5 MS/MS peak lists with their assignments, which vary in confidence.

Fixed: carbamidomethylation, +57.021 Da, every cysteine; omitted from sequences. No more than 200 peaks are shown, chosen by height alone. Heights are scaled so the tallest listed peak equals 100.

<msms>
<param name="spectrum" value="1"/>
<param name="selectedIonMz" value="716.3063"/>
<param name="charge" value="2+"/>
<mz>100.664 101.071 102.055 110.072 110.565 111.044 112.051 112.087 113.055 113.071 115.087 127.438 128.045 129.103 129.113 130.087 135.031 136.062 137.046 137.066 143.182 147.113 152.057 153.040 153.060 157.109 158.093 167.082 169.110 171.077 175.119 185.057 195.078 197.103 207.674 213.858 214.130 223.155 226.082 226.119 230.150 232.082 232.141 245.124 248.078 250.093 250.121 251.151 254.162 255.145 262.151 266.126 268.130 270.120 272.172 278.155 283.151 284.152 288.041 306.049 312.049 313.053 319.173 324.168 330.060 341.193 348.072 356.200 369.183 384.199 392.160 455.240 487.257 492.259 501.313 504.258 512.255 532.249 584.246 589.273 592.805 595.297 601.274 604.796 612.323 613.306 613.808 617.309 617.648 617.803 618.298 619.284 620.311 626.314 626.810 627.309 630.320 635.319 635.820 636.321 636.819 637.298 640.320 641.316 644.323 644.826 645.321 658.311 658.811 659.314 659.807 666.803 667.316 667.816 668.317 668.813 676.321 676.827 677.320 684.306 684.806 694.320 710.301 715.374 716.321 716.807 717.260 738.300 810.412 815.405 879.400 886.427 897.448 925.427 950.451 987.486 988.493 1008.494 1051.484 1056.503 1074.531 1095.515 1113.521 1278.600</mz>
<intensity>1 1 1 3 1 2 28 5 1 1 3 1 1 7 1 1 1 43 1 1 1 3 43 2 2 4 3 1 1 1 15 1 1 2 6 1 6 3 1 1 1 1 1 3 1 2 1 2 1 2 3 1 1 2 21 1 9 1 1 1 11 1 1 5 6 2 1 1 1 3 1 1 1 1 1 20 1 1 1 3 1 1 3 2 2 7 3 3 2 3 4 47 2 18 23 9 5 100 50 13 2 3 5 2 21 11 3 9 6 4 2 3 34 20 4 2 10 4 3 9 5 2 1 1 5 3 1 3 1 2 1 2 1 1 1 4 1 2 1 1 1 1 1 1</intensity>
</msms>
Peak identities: 175.119 y1, 262.151 y2, 694.320 y6, 879.400 y8, 1051.484 y10, 214.130 b2, 738.300 b7, 157.109 y1-18, 158.093 y1-17, 245.124 y2-17, 392.160 y3-17, 630.320 y6-64, 815.405 y8-64, 987.486 y10-64, 589.273 y12-98^2, 197.103 b2-17, 283.151 b3-98, 384.199 b4-98, 455.240 b5-98, 512.255 b6-98, 640.320 b7-98, 129.113 a1, 710.301 a7, 667.316 parent-98^2, 684.306 parent-64^2, 101.071 immonium Q, 112.087 immonium R-17, 284.152 b3-98 isotope, 667.816 parent-98^2 isotope, 668.317 parent-98^2 2nd isotope, 668.813 parent-98^2 3rd isotope, 684.806 parent-64^2 isotope, 988.493 y10-64 isotope
Interpretation: RGS[Phospho]TAGQPTSM[Oxidation]SR
Match confidence: medium, 80%
Runners-up: RGST[Phospho]AGQPTSM[Oxidation]SR - very low, 15%
Taxon: Neurospora crassa; Neutral mass: 1430.598 Da

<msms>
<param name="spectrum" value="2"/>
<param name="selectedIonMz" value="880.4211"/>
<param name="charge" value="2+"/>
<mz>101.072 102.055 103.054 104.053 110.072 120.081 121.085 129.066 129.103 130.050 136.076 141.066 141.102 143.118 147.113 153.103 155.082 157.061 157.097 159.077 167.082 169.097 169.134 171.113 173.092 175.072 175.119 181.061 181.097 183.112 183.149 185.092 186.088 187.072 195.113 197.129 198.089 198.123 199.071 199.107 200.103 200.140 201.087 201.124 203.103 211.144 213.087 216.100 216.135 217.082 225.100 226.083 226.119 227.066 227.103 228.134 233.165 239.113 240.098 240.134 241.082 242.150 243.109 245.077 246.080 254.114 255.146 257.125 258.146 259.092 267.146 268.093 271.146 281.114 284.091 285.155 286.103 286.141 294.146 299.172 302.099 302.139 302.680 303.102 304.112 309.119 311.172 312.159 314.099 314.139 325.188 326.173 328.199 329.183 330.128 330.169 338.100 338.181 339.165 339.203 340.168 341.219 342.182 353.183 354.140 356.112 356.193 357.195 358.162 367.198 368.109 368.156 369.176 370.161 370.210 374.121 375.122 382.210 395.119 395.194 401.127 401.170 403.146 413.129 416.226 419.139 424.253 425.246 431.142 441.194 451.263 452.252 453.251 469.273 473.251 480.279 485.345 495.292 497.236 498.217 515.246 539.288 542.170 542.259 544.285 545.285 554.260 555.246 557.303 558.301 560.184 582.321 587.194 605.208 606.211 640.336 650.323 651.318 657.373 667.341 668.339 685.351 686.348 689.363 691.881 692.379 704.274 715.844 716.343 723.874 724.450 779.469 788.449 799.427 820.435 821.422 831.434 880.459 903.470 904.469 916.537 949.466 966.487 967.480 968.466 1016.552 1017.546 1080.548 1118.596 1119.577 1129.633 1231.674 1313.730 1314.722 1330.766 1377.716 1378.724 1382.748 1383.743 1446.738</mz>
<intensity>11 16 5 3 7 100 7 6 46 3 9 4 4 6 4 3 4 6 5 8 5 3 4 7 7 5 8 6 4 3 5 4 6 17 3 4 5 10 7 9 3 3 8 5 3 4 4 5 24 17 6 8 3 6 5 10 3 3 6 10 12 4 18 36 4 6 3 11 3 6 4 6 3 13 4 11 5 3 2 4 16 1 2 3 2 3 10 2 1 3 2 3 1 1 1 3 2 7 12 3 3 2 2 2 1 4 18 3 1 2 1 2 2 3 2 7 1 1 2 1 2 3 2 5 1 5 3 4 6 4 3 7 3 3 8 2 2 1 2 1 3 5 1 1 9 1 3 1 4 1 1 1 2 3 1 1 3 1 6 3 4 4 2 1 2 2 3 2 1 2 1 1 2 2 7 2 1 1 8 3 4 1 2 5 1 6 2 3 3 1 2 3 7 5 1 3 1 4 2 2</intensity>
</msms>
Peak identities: 203.103 y2, 416.226 y4, 473.251 y5, 544.285 y6, 657.373 y7, 820.435 y8, 967.480 y9, 1080.548 y10, 1377.716 y13, 689.363 y13^2, 216.135 b2, 185.092 y2-18, 342.182 y3-17, 640.336 y7-17, 903.470 y9-64, 949.466 y9-18, 1016.552 y10-64, 1313.730 y13-64, 1446.738 y14-98, 723.874 y14-98^2, 198.123 b2-18, 199.107 b2-17, 285.155 b3-98, 382.210 b4-98, 582.321 b6-98, 1118.596 b10-98, 831.434 parent-98^2, 104.053 immonium M, 136.076 immonium Y, 545.285 y6 isotope, 904.469 y9-64 isotope, 1314.722 y13-64 isotope, 1378.724 y13 isotope
Interpretation: SKS[Phospho]PSLLM[Oxidation]YLAGGRPS
Match confidence: medium, 75%
Runners-up: SKSPS[Phospho]LLM[Oxidation]YLAGGRPS - very low, 10%
Taxon: Neurospora crassa; Neutral mass: 1758.828 Da

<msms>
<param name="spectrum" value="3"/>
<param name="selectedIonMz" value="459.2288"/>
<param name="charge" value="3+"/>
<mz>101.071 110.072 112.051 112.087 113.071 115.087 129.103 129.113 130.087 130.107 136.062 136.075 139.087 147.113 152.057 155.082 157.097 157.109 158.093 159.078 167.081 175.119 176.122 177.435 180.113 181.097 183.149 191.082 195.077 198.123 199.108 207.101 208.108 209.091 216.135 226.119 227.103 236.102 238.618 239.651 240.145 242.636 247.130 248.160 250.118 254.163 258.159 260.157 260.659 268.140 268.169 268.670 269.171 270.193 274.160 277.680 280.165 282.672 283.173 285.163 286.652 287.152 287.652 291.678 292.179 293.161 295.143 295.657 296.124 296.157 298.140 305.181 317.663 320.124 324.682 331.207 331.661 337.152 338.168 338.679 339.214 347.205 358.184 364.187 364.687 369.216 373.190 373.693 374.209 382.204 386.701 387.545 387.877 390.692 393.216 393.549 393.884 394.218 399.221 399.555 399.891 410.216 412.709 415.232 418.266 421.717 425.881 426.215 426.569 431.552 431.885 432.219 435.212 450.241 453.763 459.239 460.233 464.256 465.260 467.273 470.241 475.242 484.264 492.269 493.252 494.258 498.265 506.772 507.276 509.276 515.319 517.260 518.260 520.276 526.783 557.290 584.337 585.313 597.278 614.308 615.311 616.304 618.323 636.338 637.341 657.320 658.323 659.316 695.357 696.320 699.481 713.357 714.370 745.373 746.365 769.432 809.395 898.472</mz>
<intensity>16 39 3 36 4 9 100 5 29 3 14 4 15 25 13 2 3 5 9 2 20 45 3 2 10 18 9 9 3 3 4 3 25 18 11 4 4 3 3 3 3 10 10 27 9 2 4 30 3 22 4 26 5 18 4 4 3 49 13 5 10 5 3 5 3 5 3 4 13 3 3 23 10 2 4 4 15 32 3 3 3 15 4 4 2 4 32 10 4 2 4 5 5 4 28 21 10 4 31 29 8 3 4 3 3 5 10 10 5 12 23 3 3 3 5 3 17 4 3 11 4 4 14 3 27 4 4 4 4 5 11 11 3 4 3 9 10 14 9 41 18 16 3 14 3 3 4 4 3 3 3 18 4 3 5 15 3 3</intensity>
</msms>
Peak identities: 147.113 y1, 248.160 y2, 305.181 y3, 418.266 y4, 515.319 y5, 258.159 y5^2, 226.119 b2, 129.103 y1-18, 130.087 y1-17, 584.337 y6-98, 208.108 b2-18, 209.091 b2-17, 337.152 b3-17, 492.269 b4-18, 493.252 b4-17, 247.130 b4-17^2, 295.657 b5-17^2, 338.679 b6-18^2, 101.071 a1, 198.123 a2, 426.569 parent-98^3, 369.216 int PLGT, 112.087 immonium R-17, 129.113 immonium R, 130.107 y1-18 isotope, 296.157 b5-17^2 isotope, 494.258 b4-17 isotope
Interpretation: QPQRPSS[Phospho]PLGTK
Match confidence: fairly high, 85%
Runners-up: QPQRPS[Phospho]SPLGTK - very low, 15%
Calculated mass: 1374.6657 Da; Taxon: Neurospora crassa; Neutral mass: 1374.665 Da

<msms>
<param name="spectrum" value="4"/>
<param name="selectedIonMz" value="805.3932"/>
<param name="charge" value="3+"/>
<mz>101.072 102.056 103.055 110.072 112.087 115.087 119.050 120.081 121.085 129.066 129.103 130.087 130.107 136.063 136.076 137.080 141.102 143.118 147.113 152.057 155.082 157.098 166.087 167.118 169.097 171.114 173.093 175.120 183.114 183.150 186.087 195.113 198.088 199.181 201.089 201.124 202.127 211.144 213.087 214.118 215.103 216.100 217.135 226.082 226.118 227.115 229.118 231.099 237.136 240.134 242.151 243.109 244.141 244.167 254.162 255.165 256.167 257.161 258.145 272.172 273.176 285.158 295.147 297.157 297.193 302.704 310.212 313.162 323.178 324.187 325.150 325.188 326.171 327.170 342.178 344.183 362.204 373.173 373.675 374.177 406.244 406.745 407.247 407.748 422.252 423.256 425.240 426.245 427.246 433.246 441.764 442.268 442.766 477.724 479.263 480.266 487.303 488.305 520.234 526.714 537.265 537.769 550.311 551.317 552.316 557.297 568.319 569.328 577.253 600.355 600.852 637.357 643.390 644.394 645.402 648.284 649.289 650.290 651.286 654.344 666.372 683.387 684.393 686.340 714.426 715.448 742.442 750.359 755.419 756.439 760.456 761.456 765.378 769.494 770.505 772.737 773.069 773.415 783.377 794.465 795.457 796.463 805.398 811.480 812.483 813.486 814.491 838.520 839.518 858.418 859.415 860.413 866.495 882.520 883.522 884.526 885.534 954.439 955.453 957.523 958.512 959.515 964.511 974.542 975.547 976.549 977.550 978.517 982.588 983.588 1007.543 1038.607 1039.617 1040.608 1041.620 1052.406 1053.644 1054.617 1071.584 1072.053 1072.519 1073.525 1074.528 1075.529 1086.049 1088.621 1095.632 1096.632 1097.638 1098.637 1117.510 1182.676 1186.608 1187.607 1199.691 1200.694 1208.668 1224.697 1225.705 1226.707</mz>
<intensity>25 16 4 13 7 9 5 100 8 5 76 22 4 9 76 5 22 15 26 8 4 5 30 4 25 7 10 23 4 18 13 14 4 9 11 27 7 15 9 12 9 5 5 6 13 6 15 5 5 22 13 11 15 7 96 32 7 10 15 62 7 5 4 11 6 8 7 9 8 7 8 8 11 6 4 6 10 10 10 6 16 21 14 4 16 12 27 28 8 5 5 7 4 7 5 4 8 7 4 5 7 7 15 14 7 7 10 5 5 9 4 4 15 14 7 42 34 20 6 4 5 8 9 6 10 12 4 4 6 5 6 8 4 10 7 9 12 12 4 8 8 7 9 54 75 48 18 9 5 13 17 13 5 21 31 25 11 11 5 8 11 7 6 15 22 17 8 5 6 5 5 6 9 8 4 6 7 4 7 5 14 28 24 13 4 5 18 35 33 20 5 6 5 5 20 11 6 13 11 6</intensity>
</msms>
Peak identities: 147.113 y1, 362.204 y3, 433.246 y4, 742.442 y7, 1199.691 y11, 600.355 y11^2, 244.141 b2, 526.714 b9^2, 129.103 y1-18, 130.087 y1-17, 257.161 y2-18, 258.145 y2-17, 173.093 y3-17^2, 227.115 b2-17, 313.162 b3-98, 426.245 b4-98, 783.377 b7-98, 954.439 b9-98, 477.724 b9-98^2, 1117.510 b10-98, 772.737 parent-98^3, 805.398 parent^3, 310.212 int PVL, 342.178 int INN, 101.072 immonium Q, 102.056 immonium E, 112.087 immonium R-17, 120.081 immonium F, 136.076 immonium Y, 121.085 immonium F isotope, 130.107 y1-18 isotope, 137.080 immonium Y isotope, 427.246 b4-98 isotope, 600.852 y11^2 isotope, 773.069 parent-98^3 isotope, 1200.694 y11 isotope
Interpretation: RSS[Phospho]INNENGYPFGRPVLASQK
Match confidence: medium, 75%
Runners-up: RS[Phospho]SINNENGYPFGRPVLASQK - very low, 10%
Taxon: Neurospora crassa; Neutral mass: 2413.158 Da

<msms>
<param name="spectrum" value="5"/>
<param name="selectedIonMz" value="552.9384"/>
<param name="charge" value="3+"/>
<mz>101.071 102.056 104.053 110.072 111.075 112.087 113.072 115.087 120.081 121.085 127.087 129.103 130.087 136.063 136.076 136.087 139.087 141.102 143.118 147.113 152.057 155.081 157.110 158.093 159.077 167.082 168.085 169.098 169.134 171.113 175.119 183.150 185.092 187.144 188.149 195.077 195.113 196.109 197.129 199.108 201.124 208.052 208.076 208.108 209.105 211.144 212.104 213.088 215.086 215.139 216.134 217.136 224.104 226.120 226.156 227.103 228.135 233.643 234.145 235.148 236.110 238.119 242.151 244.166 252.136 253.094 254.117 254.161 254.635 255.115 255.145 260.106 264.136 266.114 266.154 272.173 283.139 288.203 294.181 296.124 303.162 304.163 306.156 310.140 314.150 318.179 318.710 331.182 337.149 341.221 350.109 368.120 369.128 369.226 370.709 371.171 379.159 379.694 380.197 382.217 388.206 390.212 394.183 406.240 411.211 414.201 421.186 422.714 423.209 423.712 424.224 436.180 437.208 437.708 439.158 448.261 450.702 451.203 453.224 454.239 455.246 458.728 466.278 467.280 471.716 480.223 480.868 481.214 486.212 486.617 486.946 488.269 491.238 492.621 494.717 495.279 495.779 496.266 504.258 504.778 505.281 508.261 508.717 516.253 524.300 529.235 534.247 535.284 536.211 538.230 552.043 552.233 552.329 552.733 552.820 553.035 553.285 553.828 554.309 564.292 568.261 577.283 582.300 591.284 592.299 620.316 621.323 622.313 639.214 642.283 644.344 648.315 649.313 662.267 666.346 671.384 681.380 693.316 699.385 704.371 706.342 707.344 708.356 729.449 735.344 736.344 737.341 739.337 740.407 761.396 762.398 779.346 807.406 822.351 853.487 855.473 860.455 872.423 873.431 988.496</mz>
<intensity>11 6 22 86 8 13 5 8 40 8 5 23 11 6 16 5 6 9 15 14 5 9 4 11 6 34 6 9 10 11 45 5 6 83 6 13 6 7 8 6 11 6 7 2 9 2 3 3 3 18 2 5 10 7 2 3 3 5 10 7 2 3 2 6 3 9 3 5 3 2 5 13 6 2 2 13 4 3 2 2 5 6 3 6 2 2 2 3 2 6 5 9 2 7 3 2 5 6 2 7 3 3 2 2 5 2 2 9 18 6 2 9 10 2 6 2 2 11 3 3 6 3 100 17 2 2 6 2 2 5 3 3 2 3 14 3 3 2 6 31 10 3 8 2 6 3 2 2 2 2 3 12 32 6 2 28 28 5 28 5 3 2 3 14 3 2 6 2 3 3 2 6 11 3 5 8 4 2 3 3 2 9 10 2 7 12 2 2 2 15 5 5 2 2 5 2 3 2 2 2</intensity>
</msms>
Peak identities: 175.119 y1, 390.212 y4, 504.258 y5, 591.284 y6, 704.371 y7, 761.396 y8, 860.455 y9, 707.344 y14^2, 266.154 b5^2, 577.283 b11^2, 706.342 b14^2, 157.110 y1-18, 158.093 y1-17, 699.385 b7-98, 779.346 b7-18, 855.473 b9-98, 112.087 immonium R-17, 762.398 y8 isotope
Interpretation: RSVTSS[Phospho]VVGLSNGSAR
Match confidence: very low, 20%
Runners-up: RSVTS[Phospho]SVVGLSNGSAR - very low, 15%; RSVT[Phospho]SSVVGLSNGSAR - very low, 10%; RS[Phospho]VTSSVVGLSNGSAR - very low, 5%
Neutral mass: 1655.793 Da

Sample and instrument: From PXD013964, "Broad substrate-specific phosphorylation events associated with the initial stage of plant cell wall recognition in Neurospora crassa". Source organism: Neurospora crassa. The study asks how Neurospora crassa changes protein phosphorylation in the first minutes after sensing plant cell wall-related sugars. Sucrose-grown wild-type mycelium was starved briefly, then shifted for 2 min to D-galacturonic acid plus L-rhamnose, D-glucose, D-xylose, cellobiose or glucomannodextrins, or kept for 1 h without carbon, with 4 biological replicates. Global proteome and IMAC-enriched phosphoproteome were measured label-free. Cleavage enzyme: trypsin. Acquisition was done on Q Exactive.